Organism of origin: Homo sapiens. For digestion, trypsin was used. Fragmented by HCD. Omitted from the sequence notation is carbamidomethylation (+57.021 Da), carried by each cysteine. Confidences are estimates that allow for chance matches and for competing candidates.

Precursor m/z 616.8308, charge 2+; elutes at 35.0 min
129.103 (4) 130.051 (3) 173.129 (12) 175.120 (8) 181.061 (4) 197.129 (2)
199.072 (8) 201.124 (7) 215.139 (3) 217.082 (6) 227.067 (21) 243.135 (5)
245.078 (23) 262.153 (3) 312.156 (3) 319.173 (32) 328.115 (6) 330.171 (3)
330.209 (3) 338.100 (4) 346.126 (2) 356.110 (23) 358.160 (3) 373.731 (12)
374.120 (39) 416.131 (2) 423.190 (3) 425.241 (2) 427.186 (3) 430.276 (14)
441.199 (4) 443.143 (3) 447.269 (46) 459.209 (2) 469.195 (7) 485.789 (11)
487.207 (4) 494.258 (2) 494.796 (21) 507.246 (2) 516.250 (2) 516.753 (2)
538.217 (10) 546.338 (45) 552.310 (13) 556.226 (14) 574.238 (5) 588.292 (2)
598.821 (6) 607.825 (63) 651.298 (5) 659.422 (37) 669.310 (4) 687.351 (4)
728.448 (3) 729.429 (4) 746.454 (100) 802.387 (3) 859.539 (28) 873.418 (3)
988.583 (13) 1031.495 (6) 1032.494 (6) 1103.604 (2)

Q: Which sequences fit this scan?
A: EDELSLVKGSR
P(correct): 99%

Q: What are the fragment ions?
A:
* 173.129 = int LS-CO
* 175.120 = y(1)
* 201.124 = int LS
* 215.139 = int EL-CO
* 217.082 = a(2)
* 227.067 = b(2)-H2O
* 243.135 = int EL
* 245.078 = b(2)
* 262.153 = y(2)
* 319.173 = y(3)
* 346.126 = a(3)
* 356.110 = b(3)-H2O
* 358.160 = int DEL
* 373.731 = y(7)(2+)
* 374.120 = b(3)
* 430.276 = y(8)(2+)
* 447.269 = y(4)
* 459.209 = a(4)
* 469.195 = b(4)-H2O
* 485.789 = y(9)-H2O(2+)
* 487.207 = b(4)
* 494.796 = y(9)(2+)
* 546.338 = y(5)
* 552.310 = y(10)(2+)
* 556.226 = b(5)-H2O
* 574.238 = b(5)
* 607.825 = precursor-H2O(2+)
* 659.422 = y(6)
* 669.310 = b(6)-H2O
* 728.448 = y(7)-H2O
* 729.429 = y(7)-NH3
* 746.454 = y(7)
* 859.539 = y(8)
* 988.583 = y(9)
* 1103.604 = y(10)